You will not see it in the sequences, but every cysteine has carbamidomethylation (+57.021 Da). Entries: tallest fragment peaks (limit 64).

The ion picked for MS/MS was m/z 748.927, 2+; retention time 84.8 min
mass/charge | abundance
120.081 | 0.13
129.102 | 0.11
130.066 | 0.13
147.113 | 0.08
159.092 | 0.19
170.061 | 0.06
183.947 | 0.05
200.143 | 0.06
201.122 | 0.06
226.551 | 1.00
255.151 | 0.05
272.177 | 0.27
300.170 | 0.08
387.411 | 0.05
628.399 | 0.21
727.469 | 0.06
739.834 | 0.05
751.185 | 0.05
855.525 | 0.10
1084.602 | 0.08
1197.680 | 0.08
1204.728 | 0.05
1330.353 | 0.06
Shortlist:
- WLLNDGAVPLTGIK, 90%
Modifications: none | Elemental formula: C70H113N17O19 | Theoretical neutral mass: 1495.8399 Da | Intensity explained: 41% | Cleavages seen: 6 of 13 | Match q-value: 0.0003 | Precursor neutral mass: 1495.839 Da | Residues whose order the peaks leave open: W1-L2, N4-D5, G6-A7, P9-I13
Fragment ions: 272.177: a2, 628.399: y6, 159.092: immonium W, 129.102: y1-H2O, 855.525: y9, 300.170: b2, 1084.602: y11, 147.113: y1, 1197.680: y12, 727.469: y7

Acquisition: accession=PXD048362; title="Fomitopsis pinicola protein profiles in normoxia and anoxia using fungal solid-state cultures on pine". The sample was sourced from Fomitopsis pinicola. Proteins were digested with trypsin. MS instrument: Orbitrap Exploris 480.